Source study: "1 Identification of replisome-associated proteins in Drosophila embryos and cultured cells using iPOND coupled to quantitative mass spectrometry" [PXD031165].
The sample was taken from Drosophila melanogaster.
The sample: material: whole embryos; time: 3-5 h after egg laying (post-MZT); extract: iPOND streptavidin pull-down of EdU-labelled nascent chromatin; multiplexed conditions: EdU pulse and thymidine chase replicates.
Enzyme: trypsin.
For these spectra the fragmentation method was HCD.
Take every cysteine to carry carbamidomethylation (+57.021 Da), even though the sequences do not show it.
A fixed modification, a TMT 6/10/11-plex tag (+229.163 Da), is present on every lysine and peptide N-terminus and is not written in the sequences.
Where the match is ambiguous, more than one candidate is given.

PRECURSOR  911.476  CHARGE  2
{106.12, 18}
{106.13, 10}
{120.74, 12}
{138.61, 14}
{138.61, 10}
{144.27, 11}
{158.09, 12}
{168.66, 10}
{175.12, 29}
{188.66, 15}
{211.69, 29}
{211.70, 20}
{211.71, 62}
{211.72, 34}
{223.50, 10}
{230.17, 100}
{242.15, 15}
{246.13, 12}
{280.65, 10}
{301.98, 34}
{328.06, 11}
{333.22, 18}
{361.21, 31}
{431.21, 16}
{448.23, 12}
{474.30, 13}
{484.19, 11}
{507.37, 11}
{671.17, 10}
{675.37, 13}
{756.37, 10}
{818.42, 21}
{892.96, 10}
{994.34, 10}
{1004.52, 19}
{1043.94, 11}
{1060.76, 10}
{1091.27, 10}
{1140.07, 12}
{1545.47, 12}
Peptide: MLSNLTDLQECIR (99%)
Mods: only the fixed ones
Molecular formula: C73[13C]4H133N20[15N]O25S2
Monoisotopic mass: 1820.9327 Da
Bond coverage: 6 of 12
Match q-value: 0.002
Observed mass: 1820.937 Da
Order not shown by the fragments: S3-N4, L5-D7, L8-E10, C11-I12
Labelled peaks: {"230.17": "tag ion", "361.21": "b1", "175.12": "y1", "818.42": "y6", "1004.52": "b7", "333.22": "a1", "431.21": "y3-NH3", "474.30": "b2", "675.37": "b4", "158.09": "y1-NH3", "448.23": "y3"}